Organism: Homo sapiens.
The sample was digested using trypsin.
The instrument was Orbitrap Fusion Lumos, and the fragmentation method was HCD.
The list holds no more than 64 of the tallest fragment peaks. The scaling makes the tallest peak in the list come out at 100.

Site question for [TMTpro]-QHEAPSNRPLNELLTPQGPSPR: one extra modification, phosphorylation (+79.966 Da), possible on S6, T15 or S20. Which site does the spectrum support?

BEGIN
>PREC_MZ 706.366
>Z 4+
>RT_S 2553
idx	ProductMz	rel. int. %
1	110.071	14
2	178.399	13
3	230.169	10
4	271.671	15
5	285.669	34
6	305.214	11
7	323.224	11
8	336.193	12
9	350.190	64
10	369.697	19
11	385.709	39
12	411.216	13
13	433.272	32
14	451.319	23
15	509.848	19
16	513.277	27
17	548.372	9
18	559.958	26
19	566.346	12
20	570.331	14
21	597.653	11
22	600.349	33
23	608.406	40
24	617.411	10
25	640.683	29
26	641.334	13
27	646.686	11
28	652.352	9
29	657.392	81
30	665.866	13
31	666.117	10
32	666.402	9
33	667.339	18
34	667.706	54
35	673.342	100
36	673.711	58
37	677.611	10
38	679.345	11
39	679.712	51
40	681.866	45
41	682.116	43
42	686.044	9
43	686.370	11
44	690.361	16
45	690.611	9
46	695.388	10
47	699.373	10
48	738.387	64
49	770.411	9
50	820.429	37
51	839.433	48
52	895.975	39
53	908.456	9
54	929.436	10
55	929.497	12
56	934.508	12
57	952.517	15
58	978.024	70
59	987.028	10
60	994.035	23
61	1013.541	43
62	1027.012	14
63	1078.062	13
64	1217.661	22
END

The signal assigned to y7²⁺ at 369.697, y5 at 513.277 and y7 at 738.387 is compatible with T15 and not with S20. The ions b12³⁺ at 559.958, b13³⁺ at 597.653 and b13²⁺ at 895.975 fit T15 and not S6. The peptide is [TMTpro]-QHEAPSNRPLNELLT[Phospho]PQGPSPR, with the modification on T15.

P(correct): 0.99
Ions assigned: 513.277 -> y5; 641.334 -> y6; 738.387 -> y7; 369.697 -> y7²⁺; 1027.012 -> y18²⁺; 433.272 -> b1; 570.331 -> b2; 285.669 -> b2²⁺; 699.373 -> b3; 350.190 -> b3²⁺; 770.411 -> b4; 385.709 -> b4²⁺; 839.433 -> b12²⁺; 559.958 -> b12³⁺; 895.975 -> b13²⁺; 597.653 -> b13³⁺; 952.517 -> b14²⁺; 411.216 -> y8-H3PO4²⁺; 934.508 -> y9-H3PO4; 929.497 -> y17-H3PO4²⁺; 978.024 -> y18-H3PO4²⁺; 1013.541 -> y19-H3PO4²⁺; 1078.062 -> y20-H3PO4²⁺; 994.035 -> b15-H3PO4²⁺; 681.866 -> prec-H3PO4⁴⁺; 110.071 -> H immonium; 305.214 -> cleaved tag; 682.116 -> prec-H3PO4⁴⁺ 13C